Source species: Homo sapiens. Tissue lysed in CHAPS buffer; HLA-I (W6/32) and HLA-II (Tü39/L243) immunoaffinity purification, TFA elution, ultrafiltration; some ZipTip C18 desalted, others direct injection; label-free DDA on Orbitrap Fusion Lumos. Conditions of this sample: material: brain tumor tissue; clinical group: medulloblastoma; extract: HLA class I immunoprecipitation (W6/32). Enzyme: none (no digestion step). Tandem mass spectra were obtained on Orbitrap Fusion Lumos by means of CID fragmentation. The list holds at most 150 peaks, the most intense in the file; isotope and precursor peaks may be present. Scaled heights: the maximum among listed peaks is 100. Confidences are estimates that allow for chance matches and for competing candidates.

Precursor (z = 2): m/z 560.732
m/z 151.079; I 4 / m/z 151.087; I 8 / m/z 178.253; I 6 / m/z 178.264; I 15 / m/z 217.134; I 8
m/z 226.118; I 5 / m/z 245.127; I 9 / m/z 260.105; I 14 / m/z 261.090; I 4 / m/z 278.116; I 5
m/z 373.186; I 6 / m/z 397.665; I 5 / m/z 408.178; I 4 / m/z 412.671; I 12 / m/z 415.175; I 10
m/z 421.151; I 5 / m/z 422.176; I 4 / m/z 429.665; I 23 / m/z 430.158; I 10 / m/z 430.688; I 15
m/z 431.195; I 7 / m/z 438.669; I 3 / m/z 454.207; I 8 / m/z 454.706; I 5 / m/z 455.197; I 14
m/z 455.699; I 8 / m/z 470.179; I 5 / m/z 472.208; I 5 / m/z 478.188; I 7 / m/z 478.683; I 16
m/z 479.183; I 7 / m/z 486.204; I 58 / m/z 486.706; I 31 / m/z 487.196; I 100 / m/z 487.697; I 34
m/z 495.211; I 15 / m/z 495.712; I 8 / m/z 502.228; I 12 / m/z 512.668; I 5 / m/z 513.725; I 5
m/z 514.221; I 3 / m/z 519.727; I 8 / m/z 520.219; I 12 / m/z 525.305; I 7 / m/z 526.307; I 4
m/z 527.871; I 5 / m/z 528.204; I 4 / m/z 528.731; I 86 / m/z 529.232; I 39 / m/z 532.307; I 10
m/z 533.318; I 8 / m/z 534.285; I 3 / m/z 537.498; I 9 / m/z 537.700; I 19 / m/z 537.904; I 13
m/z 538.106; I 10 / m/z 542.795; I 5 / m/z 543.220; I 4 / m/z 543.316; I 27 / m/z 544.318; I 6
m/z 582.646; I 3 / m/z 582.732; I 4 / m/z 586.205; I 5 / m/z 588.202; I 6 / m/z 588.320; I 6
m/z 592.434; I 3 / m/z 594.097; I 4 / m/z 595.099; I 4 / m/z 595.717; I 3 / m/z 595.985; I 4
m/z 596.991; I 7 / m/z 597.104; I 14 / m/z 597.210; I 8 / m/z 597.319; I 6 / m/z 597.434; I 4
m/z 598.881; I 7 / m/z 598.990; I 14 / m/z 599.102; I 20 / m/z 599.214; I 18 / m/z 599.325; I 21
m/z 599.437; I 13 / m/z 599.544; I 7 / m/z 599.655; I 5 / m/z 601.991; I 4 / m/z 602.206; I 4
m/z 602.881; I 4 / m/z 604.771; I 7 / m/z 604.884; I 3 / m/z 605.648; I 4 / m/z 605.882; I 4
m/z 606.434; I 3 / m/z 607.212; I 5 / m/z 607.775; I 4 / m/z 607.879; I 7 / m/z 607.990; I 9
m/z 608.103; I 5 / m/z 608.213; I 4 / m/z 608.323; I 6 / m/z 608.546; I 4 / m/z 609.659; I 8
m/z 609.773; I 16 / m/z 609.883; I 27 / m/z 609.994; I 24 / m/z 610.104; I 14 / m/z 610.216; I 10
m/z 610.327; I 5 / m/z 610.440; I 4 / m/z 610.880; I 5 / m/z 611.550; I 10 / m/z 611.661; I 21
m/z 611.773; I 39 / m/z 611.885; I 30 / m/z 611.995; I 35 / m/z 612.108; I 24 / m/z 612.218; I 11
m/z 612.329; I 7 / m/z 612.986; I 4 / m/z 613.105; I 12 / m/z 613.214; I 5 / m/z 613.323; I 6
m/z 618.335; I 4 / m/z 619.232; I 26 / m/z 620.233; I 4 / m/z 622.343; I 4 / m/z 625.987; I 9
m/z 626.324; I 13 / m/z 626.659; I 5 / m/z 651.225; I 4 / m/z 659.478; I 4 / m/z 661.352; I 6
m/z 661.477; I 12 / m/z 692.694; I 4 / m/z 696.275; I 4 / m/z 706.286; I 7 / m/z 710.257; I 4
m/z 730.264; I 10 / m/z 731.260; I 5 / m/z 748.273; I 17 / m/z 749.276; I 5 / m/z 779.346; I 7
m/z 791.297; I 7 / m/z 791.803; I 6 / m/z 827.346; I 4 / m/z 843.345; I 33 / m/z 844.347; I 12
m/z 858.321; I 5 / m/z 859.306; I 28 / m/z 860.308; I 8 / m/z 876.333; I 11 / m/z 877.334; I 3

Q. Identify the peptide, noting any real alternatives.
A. FPQEGM(+15.99)HQM - 0.99

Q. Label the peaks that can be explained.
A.
217.134,a2
245.127,b2
260.105,y2-H2O
261.090,y2-NH3
278.116,y2
373.186,b3
415.175,y3
422.176,b7++
429.665,y7-H2O++
430.158,y7-NH3++
438.669,y7++
455.197,y8-CH4SO++
455.699,y8-CH4SO++ iso1
470.179,int. GM(+15.99)HQ
478.188,y8-H2O++
478.683,y8-NH3++
479.183,y8-NH3++ iso1
486.204,b8++
486.706,b8++ iso1
487.196,y8++
487.697,y8++ iso1
502.228,b4
528.731,prec-CH4SO++
529.232,prec-CH4SO++ iso1
602.206,y5-NH3
619.232,y5
620.233,y5 iso1
696.275,int. PQEGM(+15.99)H
706.286,b6
730.264,y6-H2O
748.273,y6
749.276,y6 iso1
779.346,b7-CH4SO
843.345,b7
844.347,b7 iso1
858.321,y7-H2O
859.306,y7-NH3
860.308,y7-NH3 iso1
876.333,y7
877.334,y7 iso1

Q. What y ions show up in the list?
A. y2, y3, y5, y6, y7 and y8.